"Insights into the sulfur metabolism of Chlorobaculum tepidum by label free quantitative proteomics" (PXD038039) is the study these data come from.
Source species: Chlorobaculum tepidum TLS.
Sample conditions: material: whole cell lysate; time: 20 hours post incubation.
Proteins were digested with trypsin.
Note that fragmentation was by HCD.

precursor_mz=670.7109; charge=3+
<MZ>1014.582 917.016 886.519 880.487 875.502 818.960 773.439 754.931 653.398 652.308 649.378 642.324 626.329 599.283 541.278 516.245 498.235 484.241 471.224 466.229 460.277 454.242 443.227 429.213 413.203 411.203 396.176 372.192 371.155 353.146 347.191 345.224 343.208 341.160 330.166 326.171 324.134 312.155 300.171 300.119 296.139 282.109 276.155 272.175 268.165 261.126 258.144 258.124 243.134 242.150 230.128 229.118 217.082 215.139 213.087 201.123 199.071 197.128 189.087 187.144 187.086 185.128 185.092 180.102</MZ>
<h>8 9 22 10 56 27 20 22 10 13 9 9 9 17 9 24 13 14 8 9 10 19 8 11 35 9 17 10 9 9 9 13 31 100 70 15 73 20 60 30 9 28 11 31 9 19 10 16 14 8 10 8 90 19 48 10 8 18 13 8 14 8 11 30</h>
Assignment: LM[Oxidation]IQQQRPIAEILDAVR, strong, 90%
Mods: oxidation on M2
Calculated mass: 2009.1092 Da
Precursor error: +0.8 ppm
Intensity explained: 13%
Cleavages seen: 4 of 16
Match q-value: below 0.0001
Source protein: DUF1343 domain-containing protein (CT0970, Q8KDS5)
Organism: Chlorobaculum tepidum
Neutral mass: 2009.111 Da
Peak annotations: b2-CH4SO 197.128, b2 261.126, y3 345.224, y4-NH3 443.227, p-CH4SO+++ 649.378, y13++ 754.931, y14++ 818.960, y15++ 875.502